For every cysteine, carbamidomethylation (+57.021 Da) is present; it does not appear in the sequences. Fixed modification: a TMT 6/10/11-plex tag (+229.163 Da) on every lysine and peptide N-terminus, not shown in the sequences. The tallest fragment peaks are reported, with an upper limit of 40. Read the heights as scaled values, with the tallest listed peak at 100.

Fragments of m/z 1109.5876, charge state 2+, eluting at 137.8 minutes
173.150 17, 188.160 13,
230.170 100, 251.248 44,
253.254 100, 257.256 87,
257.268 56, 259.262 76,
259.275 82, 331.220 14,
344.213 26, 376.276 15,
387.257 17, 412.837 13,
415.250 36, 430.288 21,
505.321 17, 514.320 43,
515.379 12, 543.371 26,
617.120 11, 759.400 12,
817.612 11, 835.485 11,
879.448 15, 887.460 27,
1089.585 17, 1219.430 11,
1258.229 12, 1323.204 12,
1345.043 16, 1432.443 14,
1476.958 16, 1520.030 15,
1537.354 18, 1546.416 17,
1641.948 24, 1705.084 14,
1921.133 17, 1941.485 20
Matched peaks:
376.276 → y(1) +K
505.321 → y(2) +E
879.448 → y(5) +MQD
1089.585 → y(7) +PI
344.213 → b(1) +N
415.250 → b(2) +A
514.320 → b(3) +V
759.400 → b(5) +MN
887.460 → b(6) +Q
387.257 → a(2)
230.170 → tag ion
Interpretation: NAVMNQLEPIMQDEK (confidence 99%)
Formula: C89[13C]8H162N22[15N]2O30S2
Calculated mass: 2217.1539 Da
Error: +3.0 ppm
Explained intensity: 29%
Bond coverage: 9 of 14
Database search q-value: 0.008
Protein: VWFD domain-containing protein (MGAL_10B075027, A0A8B6DL53)
Position in protein: 886-900
Taxon: Mytilus galloprovincialis
Order not shown by the fragments: M4-N5, L7-E8, P9-I10, M11-D13

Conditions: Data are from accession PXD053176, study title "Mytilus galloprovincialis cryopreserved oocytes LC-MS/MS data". The sample comes from Mytilus galloprovincialis. Recorded for this sample: material: oocytes; multiplexed conditions: seawater control, DMSO 1.5 M, ethylene glycol 1.5 M, each cryoprotectant with flash freezing or monitored slow freezing; fraction: 4. Proteolytic enzyme: trypsin. Which instrument? LTQ Orbitrap Elite.